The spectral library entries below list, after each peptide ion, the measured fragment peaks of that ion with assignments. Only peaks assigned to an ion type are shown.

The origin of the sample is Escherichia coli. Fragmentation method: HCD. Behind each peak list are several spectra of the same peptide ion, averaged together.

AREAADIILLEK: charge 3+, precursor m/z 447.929
[102.055,7] Imm-E,
[129.102,33] y1-H2O,
[130.087,17] y1-NH3,
[147.113,33] y1,
[187.072,4] int. AD,
[201.123,25] int. DI-CO,
[215.139,9] int. LE-CO,
[229.118,6] int. DI,
[243.134,6] int. LE,
[258.145,22] y2-H2O,
[276.155,22] y2,
[356.218,4] int. LLE,
[389.240,28] y3,
[428.223,10] b4,
[471.268,5] a5,
[499.261,11] b5,
[502.324,41] y4,
[614.289,100] b6,
[615.407,22] y5,
[727.372,32] b7,
[840.456,6] b8
Certainty: 99%

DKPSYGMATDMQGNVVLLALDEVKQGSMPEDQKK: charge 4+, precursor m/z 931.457
[271.142,11] int. GNV,
[275.209,11] y2,
[385.258,9] y3-H2O,
[386.242,10] y3-NH3,
[403.270,27] y3,
[518.296,11] y4,
[533.733,8] b10(2+),
[591.282,9] b5,
[598.286,14] int. PEDQK,
[607.256,9] int. PSYGMA,
[740.304,9] b14-NH3(2+),
[744.393,62] y6,
[748.815,16] b14(2+),
[752.381,9] y13(2+),
[779.343,17] b7,
[789.841,10] b15-NH3(2+),
[798.349,36] b15(2+),
[809.897,18] y14(2+),
[850.382,15] b8,
[866.438,28] y15(2+),
[875.434,12] y7,
[901.956,55] y16(2+),
[951.434,11] b9,
[958.500,63] y17(2+),
[962.470,19] y8,
[1006.531,10] y18-NH3(2+),
[1015.041,86] y18(2+),
[1019.489,31] y9,
[1056.067,10] y19-NH3(2+),
[1064.576,100] y19(2+),
[1114.111,18] y20(2+),
[1130.526,17] y10-NH3,
[1147.549,16] y10,
[1171.136,12] y21(2+),
[1191.131,9] y22-NH3(2+),
[1197.497,19] b11,
[1199.651,42] y22(2+),
[1255.162,10] y23-NH3(2+),
[1263.668,10] y23(2+),
[1275.647,25] y11,
[1325.563,11] b12,
[1374.708,9] y12,
[1496.628,9] b14,
[1503.758,9] y13,
[1618.790,10] y14
Certainty: 99%